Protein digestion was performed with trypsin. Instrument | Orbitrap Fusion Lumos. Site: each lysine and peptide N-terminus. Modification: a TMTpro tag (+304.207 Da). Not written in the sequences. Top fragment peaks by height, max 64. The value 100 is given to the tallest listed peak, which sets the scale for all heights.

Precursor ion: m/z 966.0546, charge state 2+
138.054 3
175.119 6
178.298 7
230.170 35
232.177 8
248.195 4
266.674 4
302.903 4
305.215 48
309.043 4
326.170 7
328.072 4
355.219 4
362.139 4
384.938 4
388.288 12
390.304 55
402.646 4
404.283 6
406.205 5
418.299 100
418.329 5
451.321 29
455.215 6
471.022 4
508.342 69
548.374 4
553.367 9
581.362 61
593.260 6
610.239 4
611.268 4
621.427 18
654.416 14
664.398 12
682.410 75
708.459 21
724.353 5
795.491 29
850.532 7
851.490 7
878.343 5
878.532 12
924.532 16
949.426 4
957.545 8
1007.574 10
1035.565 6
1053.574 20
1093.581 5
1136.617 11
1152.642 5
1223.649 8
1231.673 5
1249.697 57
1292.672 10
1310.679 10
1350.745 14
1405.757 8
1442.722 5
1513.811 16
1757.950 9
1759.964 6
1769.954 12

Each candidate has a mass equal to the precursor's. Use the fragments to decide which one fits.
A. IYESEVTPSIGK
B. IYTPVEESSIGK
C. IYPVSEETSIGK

Chosen: B (IYTPVEESSIGK). Series b and y, matched ions: 10 for A, 19 for B and 10 for C.

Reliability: 99%
Marked peaks: 305.215 (intact tag); 326.170 (internal-PVE); 390.304 (a1+); 418.299 (b1+); 451.321 (y1+); 455.215 (internal-PVEE); 508.342 (y2+); 553.367 (a2+); 581.362 (b2+); 621.427 (y3+); 654.416 (a3+); 664.398 (b3-H2O+); 682.410 (b3+); 708.459 (y4+); 795.491 (y5+); 850.532 (a5+); 878.532 (b5+); 924.532 (y6+); 957.545 (prec-NH3++); 1007.574 (b6+); 1035.565 (y7-H2O+); 1053.574 (y7+); 1136.617 (b7+); 1152.642 (y8+); 1223.649 (b8+); 1249.697 (y9+); 1292.672 (b9-H2O+); 1310.679 (b9+); 1350.745 (y10+); 1405.757 (b10-H2O+); 1513.811 (y11+)